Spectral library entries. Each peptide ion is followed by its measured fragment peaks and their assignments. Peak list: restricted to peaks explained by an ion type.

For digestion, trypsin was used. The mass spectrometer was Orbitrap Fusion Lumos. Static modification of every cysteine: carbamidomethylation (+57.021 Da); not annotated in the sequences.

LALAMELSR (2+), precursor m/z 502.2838
104.053,6 <Imm-M>;
157.133,50 <a(2)>;
173.128,18 <LS-CO internal>;
175.119,8 <y(1)>;
185.128,56 <b(2)>;
201.123,8 <LS internal>;
245.124,3 <y(2)-NH3>;
256.165,4 <ALA internal>;
261.090,3 <ME internal>;
262.149,5 <y(2)>;
298.212,12 <b(3)>;
316.167,2 <LAM internal>;
318.161,3 <y(5)++>;
332.127,2 <AME internal>;
358.207,4 <y(3)-NH3>;
369.247,2 <b(4)>;
375.234,13 <y(3)>;
504.277,24 <y(4)>;
635.317,70 <y(5)>;
706.354,100 <y(6)>;
819.437,85 <y(7)>;
890.474,38 <y(8)>
Reliability: almost certain, 99%

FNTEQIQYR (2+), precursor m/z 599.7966
101.071,6 <Imm-Q>;
102.054,2 <Imm-E>;
120.081,78 <Imm-F>;
158.092,3 <y(1)-NH3>;
175.119,14 <y(1)>;
198.087,3 <NT-H2O internal>;
203.102,4 <TE-CO internal>;
213.087,4 <TE-H2O internal>;
216.098,4 <NT internal>;
231.097,4 <TE internal>;
234.123,6 <a(2)>;
240.098,3 <EQ-H2O internal>;
242.149,3 <QI internal>;
245.092,16 <b(2)-NH3>;
258.107,4 <EQ internal>;
262.118,36 <b(2)>;
321.155,5 <y(2)-NH3>;
338.182,19 <y(2)>;
341.144,2 <TEQ-H2O internal>;
345.153,6 <b(3)-H2O>;
346.142,3 <b(3)-NH3>;
359.156,6 <TEQ internal>;
363.165,7 <b(3)>;
449.214,8 <y(3)-NH3>;
466.240,37 <y(3)>;
474.201,2 <b(4)-H2O>;
475.186,3 <b(4)-NH3>;
579.323,42 <y(4)>;
690.357,14 <y(5)-NH3>;
707.382,66 <y(5)>;
836.424,51 <y(6)>;
919.460,5 <y(7)-H2O>;
937.471,100 <y(7)>;
1034.494,13 <y(8)-NH3>;
1051.514,18 <y(8)>
Reliability: almost certain, 99%